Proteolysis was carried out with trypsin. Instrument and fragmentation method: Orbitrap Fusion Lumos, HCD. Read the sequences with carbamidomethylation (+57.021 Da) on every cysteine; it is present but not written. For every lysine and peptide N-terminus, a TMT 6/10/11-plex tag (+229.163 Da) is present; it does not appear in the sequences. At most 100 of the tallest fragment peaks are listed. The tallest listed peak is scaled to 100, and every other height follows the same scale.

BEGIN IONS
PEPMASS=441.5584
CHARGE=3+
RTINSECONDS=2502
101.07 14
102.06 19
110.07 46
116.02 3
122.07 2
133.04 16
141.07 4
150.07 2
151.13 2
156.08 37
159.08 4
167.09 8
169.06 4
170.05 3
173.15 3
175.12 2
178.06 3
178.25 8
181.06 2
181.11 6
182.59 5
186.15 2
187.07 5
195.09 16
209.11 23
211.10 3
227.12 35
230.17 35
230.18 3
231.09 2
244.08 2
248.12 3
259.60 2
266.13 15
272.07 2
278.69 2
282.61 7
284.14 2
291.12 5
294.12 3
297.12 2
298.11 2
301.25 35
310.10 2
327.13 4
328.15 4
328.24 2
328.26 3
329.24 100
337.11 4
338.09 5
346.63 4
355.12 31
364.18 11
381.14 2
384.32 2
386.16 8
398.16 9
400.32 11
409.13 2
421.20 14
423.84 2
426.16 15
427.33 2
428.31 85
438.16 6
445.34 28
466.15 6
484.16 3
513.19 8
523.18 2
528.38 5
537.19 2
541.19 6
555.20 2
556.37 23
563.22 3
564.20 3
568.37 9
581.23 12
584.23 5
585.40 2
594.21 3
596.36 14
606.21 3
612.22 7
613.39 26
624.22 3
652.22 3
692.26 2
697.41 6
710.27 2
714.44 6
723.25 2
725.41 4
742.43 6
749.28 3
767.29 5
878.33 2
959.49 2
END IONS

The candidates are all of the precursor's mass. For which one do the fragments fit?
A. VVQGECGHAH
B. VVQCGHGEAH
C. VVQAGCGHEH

A, i.e. VVQGECGHAH. b and y ions matched to peaks: 16 for A, 6 for B and 5 for C.

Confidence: high, 99%
Ions assigned:
b1	329.24
b2	428.31
immonium H	110.07
y1	156.08
y2	227.12
tag ion	230.17
a1	301.25
CGH internal	355.12
b4	613.39
b3	556.37
y2-H2O	209.11
immonium E	102.06
GH internal	195.09
immonium C(cam)	133.04
GHA internal	266.13
CGHA internal	426.16
y4	421.20
b4-NH3	596.36
immonium Q	101.07
y5	581.23
y3	364.18
a2	400.32
GH-CO internal	167.09
b5	742.43
a5	714.44
y3++	182.59
GE internal	187.07
y7	767.29
y5++	291.12
a3	528.38
y6-H2O++	346.63
GE-CO internal	159.08
b5-NH3	725.41
GE-H2O internal	169.06
y4++	211.10
ECGH internal	484.16
y7-H2O	749.28
a4	585.40
y6-H2O	692.26
b7	959.49
y8-NH3	878.33
y6	710.27